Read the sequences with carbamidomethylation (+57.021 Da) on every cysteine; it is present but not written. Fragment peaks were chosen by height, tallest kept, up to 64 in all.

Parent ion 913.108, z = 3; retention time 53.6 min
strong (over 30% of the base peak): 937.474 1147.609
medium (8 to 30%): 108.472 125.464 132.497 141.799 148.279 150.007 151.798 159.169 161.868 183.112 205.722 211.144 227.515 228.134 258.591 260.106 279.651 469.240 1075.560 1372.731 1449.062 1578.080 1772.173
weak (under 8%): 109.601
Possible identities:
- LNNDDDVDGFIMQLPLPAHIDEQK	0.60
- other	0.40
Peak identities:
- 1147.609: y10
- 937.474: y8
- 260.106: internal MQ
- 469.240: y8++
- 228.134: b2
- 211.144: internal LP

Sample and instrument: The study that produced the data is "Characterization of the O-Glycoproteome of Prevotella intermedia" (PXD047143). Sample organism: Prevotella intermedia ATCC 25611 = DSM 20706. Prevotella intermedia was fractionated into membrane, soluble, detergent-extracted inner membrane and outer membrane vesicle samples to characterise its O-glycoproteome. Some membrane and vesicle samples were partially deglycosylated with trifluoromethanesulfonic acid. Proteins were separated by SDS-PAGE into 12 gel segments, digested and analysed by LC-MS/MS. Experimental condition: strain: ATCC 25611. The enzyme used for digestion was trypsin. Data acquired on Orbitrap Fusion Lumos.